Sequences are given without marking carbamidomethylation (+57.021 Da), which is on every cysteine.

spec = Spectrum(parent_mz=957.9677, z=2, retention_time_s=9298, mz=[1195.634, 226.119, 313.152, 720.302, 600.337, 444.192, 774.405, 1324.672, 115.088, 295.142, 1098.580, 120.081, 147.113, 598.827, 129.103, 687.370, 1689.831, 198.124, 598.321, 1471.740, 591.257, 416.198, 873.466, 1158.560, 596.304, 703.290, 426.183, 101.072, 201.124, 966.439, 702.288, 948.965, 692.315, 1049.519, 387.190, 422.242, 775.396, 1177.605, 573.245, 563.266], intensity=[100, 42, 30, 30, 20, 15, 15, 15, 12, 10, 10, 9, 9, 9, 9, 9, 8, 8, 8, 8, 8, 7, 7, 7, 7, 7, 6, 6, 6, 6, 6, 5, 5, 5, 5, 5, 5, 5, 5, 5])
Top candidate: PQSMFEPPQVSSPVQEK
ID confidence: 99%
Also possible: none found
Mods: none; Explained intensity: 88%; Protein: PALM2-AKAP2 fusion protein (PALM2AKAP2, Q9Y2D5); Residues: 851-867; Precursor neutral mass: 1913.921 Da; Order not fixed by the main ion series: P1-Q2, P8-Q9, P13-E16
Matched peaks: {"y11": 1195.634, "b2": 226.119, "b3": 313.152, "b6": 720.302, "y5": 600.337, "b4": 444.192, "y7": 774.405, "y12": 1324.672, "b3-H2O": 295.142, "y10": 1098.580, "Imm-F": 120.081, "y1": 147.113, "y11 2+ M+1": 598.827, "y1-H2O": 129.103, "y6": 687.370, "y15": 1689.831, "a2": 198.124, "y11 2+": 598.321, "y13": 1471.740, "b5": 591.257, "a4": 416.198, "y8": 873.466, "internal PPQVSS": 596.304, "b4-H2O": 426.183, "Imm-Q": 101.072, "b6-H2O": 702.288, "p-H2O 2+": 948.965, "y3-NH3": 387.190, "internal PPQV": 422.242, "b5-H2O": 573.245, "a5": 563.266}

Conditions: The sample under study is from Homo sapiens. Sample conditions: material: cells; extract: HLA class I bound peptides (immunoprecipitation); fraction: SCX fraction 1. Acquired with HCD fragmentation.